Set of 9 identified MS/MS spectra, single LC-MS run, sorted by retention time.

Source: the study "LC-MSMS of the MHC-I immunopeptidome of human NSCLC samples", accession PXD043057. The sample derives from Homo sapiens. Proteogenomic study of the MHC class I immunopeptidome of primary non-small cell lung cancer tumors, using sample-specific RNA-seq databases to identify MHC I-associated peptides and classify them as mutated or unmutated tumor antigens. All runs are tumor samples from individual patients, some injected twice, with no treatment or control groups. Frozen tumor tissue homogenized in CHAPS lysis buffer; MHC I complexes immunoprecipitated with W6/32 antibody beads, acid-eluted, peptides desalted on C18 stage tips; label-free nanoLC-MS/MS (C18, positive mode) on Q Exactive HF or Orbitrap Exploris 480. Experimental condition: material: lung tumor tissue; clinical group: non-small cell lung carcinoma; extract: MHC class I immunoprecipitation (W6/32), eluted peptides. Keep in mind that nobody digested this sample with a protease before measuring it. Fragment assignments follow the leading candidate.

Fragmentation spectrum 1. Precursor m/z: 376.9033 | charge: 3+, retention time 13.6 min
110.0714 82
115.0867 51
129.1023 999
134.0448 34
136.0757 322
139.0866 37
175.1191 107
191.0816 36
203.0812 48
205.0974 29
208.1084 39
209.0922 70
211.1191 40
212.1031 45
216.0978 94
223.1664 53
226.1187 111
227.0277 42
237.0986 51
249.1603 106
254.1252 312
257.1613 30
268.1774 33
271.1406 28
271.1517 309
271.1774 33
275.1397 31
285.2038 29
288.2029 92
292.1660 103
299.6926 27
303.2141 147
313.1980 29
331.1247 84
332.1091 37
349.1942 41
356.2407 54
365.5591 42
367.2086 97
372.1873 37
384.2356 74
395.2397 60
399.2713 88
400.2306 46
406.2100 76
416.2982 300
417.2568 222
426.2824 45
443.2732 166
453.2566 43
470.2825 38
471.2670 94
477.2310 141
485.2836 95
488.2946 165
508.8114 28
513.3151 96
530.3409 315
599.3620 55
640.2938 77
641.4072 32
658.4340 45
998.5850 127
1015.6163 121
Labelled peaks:
mz,ion
288.2029,y(2)
416.2982,y(3)
530.3409,y(4)
658.4340,y(5)
249.1603,y(6)^3+
271.1517,b(2)
384.2356,b(3)
471.2670,b(4)
599.3620,b(5)
271.1774,y(2)-17
399.2713,y(3)-17
513.3151,y(4)-17
257.1613,y(4)-17^2+
641.4072,y(5)-17
254.1252,b(2)-17
367.2086,b(3)-17
453.2566,b(4)-18
356.2407,a(3)
443.2732,a(4)
Top hit: NRLSKNKRL
How sure: 0.99
PTMs: none
Theoretical neutral mass: 1127.6887 Da
Error: -0.6 ppm

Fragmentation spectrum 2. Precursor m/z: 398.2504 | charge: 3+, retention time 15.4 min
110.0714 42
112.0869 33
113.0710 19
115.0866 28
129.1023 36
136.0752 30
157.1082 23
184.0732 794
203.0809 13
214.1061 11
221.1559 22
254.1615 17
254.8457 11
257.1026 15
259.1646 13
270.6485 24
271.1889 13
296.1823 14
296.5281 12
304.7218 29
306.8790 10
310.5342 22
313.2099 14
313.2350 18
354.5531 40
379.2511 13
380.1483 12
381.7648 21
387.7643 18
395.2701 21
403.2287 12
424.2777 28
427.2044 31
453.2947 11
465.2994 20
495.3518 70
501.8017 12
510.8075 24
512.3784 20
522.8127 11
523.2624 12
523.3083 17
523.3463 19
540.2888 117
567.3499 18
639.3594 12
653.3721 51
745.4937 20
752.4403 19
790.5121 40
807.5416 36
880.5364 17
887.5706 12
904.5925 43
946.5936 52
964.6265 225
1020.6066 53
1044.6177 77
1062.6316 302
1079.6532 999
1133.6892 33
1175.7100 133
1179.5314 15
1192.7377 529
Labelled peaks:
mz,ion
403.2287,y(3)
540.2888,y(4)
270.6485,y(4)^2+
653.3721,y(5)
752.4403,y(6)
880.5364,y(7)
313.2099,b(2)
157.1082,b(2)^2+
221.1559,b(3)^2+
790.5121,b(6)
523.2624,y(4)-17
296.1823,b(2)-17
424.2777,b(3)-17
523.3463,b(4)-17
465.2994,b(7)-17^2+
1044.6177,b(8)-17
522.8127,b(8)-17^2+
1192.7377,prec
110.0714,Imm-H
112.0869,Imm-R-17
Top hit: RRKVLHRDL
How sure: 0.90
PTMs: none
Theoretical neutral mass: 1191.7313 Da
Error: -1.6 ppm

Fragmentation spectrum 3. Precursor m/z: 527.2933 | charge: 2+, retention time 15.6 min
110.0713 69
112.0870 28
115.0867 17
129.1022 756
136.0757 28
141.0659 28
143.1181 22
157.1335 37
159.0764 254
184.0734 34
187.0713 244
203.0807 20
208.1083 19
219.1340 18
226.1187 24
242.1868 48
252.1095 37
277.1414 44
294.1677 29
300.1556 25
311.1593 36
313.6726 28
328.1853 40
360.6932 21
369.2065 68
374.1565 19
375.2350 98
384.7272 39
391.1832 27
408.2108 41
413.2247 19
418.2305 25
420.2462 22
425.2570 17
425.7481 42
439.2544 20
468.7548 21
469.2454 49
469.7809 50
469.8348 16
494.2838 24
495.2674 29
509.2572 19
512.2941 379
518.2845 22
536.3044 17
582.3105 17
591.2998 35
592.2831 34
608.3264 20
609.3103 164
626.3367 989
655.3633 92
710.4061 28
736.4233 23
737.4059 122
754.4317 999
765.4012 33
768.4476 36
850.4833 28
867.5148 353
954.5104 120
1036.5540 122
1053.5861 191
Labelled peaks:
mz,ion
219.1340,y(2)
375.2350,y(3)
512.2941,y(4)
626.3367,y(5)
313.6726,y(5)^2+
754.4317,y(6)
867.5148,y(7)
469.7809,y(8)^2+
187.0713,b(2)
300.1556,b(3)
418.2305,b(7)^2+
468.7548,b(8)^2+
494.2838,y(4)-18
495.2674,y(4)-17
608.3264,y(5)-18
609.3103,y(5)-17
736.4233,y(6)-18
737.4059,y(6)-17
369.2065,y(6)-17^2+
850.4833,y(7)-17
425.2570,y(7)-18^2+
425.7481,y(7)-17^2+
159.0764,a(2)
518.2845,prec-18^2+
1053.5861,prec
242.1868,int. LK
252.1095,int. NH
294.1677,int. HR
408.2108,int. NHR
509.2572,int. NHRT
536.3044,int. KNHR
110.0713,Imm-H
112.0870,Imm-R-17
Top hit: DALKNHRTV
How sure: 0.99
PTMs: none
Theoretical neutral mass: 1052.5727 Da
Error: -0.6 ppm

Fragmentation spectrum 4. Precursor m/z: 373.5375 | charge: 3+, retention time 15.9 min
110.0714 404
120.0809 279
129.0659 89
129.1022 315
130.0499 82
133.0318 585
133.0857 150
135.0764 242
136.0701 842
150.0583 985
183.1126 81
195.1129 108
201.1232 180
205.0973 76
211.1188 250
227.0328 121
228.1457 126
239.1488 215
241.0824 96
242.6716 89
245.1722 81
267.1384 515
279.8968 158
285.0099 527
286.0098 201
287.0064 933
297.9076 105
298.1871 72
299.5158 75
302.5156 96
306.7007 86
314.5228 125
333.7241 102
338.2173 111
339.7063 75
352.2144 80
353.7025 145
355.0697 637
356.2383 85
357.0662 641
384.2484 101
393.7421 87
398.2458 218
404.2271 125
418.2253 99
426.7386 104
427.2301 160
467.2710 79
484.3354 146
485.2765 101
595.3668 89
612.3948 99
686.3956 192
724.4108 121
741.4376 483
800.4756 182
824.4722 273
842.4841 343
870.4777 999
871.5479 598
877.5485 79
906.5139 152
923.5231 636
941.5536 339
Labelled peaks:
mz,ion
150.0583,y(1)
228.1457,b(2)
356.2383,b(3)
484.3354,b(4)
242.6716,b(4)^2+
612.3948,b(5)
306.7007,b(5)^2+
741.4376,b(6)
870.4777,b(7)
485.2765,b(8)^2+
211.1188,b(2)-17
595.3668,b(5)-17
298.1871,b(5)-17^2+
724.4108,b(6)-17
426.7386,b(7)-18^2+
427.2301,b(7)-17^2+
842.4841,a(7)
Top hit: ARKKQEEVM
How sure: 0.99
PTMs: none
Theoretical neutral mass: 1117.5914 Da
Error: -0.6 ppm

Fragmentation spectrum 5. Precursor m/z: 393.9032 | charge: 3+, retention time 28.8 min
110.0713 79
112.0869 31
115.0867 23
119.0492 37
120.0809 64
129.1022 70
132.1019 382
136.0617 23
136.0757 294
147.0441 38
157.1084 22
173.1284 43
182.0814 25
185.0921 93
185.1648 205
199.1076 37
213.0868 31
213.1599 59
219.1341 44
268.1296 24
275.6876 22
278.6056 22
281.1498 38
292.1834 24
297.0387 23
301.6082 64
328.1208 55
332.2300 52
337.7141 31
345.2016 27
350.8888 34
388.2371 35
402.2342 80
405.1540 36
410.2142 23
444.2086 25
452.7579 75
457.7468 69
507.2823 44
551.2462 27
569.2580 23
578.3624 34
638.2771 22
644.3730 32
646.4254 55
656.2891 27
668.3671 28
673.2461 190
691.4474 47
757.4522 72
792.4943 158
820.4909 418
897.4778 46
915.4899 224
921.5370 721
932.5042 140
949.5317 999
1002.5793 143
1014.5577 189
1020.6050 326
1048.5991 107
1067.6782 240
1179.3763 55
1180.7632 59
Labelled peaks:
mz,ion
132.1019,y(1)
157.1084,b(2)^2+
578.3624,b(4)
691.4474,b(5)
820.4909,b(6)
949.5317,b(7)
1048.5991,b(8)
213.1599,y(2)-18
337.7141,b(5)-17^2+
402.2342,b(6)-17^2+
932.5042,b(7)-17
792.4943,a(6)
921.5370,a(7)
1020.6050,a(8)
110.0713,Imm-H
112.0869,Imm-R-17
Top hit: RRKHLEEVL
How sure: 0.99
PTMs: none
Theoretical neutral mass: 1178.6884 Da
Error: -0.5 ppm

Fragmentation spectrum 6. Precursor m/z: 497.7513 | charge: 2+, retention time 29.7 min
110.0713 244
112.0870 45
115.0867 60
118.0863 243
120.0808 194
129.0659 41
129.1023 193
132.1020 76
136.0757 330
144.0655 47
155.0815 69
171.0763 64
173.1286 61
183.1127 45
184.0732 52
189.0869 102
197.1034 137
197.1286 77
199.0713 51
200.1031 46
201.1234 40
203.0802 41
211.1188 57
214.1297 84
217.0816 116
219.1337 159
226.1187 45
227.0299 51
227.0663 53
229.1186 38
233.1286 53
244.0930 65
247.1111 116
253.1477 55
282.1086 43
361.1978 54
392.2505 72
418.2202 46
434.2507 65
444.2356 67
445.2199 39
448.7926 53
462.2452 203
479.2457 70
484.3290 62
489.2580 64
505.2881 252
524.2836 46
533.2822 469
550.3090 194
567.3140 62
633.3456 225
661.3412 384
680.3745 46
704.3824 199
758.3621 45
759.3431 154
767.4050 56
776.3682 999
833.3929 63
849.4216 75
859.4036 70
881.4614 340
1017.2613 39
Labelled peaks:
mz,ion
118.0863,y(1)
219.1337,y(2)
214.1297,b(2)
361.1978,b(3)
462.2452,b(4)
533.2822,b(5)
661.3412,b(6)
776.3682,b(7)
201.1234,y(2)-18
197.1034,b(2)-17
444.2356,b(4)-18
445.2199,b(4)-17
758.3621,b(7)-18
759.3431,b(7)-17
859.4036,b(8)-18
434.2507,a(4)
505.2881,a(5)
633.3456,a(6)
189.0869,int. DT-28
199.0713,int. DT-18
200.1031,int. AQ
217.0816,int. DT
244.0930,int. QD
112.0870,Imm-R-17
120.0808,Imm-F
Top hit: GRFTAQDTV
How sure: 0.99
PTMs: none
Theoretical neutral mass: 993.4880 Da
Error: +0.1 ppm

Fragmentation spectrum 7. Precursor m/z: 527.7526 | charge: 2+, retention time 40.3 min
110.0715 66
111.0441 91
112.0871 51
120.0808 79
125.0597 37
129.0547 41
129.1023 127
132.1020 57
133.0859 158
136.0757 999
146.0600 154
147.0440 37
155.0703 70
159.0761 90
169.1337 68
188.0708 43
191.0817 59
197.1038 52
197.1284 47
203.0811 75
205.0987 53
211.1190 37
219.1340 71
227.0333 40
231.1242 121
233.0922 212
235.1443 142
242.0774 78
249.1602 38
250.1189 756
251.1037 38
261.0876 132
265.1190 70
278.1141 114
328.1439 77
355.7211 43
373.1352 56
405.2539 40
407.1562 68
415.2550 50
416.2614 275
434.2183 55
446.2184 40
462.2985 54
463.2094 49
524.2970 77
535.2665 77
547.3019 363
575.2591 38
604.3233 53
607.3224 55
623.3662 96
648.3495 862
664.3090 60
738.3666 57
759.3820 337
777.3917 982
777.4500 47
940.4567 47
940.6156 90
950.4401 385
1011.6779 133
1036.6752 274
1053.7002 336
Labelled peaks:
mz,ion
132.1020,y(1)
416.2614,y(4)
547.3019,y(5)
648.3495,y(6)
777.3917,y(7)
940.4567,y(8)
278.1141,b(2)
407.1562,b(3)
759.3820,y(7)-18
261.0876,b(2)-17
250.1189,a(2)
446.2184,int. TMGR
112.0871,Imm-R-17
136.0757,Imm-Y
Top hit: NYETMGRAL
How sure: 0.99
PTMs: none
Theoretical neutral mass: 1053.4913 Da
Error: -0.6 ppm

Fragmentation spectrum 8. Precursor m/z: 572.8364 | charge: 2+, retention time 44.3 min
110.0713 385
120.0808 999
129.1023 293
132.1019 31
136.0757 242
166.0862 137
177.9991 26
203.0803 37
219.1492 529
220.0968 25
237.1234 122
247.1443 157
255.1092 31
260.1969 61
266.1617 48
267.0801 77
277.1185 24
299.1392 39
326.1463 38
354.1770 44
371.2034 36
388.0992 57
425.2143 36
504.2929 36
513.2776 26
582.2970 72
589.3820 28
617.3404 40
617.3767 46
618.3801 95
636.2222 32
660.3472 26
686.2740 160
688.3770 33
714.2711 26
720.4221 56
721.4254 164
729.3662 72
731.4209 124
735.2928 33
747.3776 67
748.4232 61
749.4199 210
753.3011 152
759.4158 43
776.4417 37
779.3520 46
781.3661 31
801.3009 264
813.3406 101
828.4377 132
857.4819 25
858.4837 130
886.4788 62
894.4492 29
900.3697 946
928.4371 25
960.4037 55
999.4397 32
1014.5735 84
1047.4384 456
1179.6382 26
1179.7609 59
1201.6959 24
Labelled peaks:
mz,ion
132.1019,y(1)
260.1969,y(2)
504.2929,b(4)
617.3767,b(5)
748.4232,b(6)
589.3820,a(5)
720.4221,a(6)
110.0713,Imm-H
136.0757,Imm-Y
Top hit: RYALIMHKL
How sure: 0.90
PTMs: none
Theoretical neutral mass: 1143.6587 Da
Error: -0.4 ppm

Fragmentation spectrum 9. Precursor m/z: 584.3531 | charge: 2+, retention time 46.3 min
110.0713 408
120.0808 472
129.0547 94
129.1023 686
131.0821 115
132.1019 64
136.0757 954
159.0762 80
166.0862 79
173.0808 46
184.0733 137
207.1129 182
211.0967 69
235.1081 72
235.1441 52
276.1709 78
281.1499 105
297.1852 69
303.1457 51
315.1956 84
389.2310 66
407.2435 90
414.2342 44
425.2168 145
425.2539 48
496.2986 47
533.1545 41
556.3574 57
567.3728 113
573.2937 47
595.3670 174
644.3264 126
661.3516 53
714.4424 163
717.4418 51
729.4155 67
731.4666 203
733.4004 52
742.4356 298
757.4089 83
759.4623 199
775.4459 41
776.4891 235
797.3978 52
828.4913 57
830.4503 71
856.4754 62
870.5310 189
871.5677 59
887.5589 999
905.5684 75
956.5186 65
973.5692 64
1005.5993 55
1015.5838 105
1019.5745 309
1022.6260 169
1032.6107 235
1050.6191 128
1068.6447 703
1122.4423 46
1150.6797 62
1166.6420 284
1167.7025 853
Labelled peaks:
mz,ion
281.1499,y(2)
759.4623,b(6)
887.5589,b(7)
1050.6191,b(8)
496.2986,b(4)-17
595.3670,b(5)-17
742.4356,b(6)-17
870.5310,b(7)-17
1032.6107,b(8)-18
731.4666,a(6)
1022.6260,a(8)
1167.7025,prec
120.0808,Imm-F
136.0757,Imm-Y
Top hit: RRISVFKYV
How sure: 0.90
PTMs: none
Theoretical neutral mass: 1166.6924 Da
Error: -0.7 ppm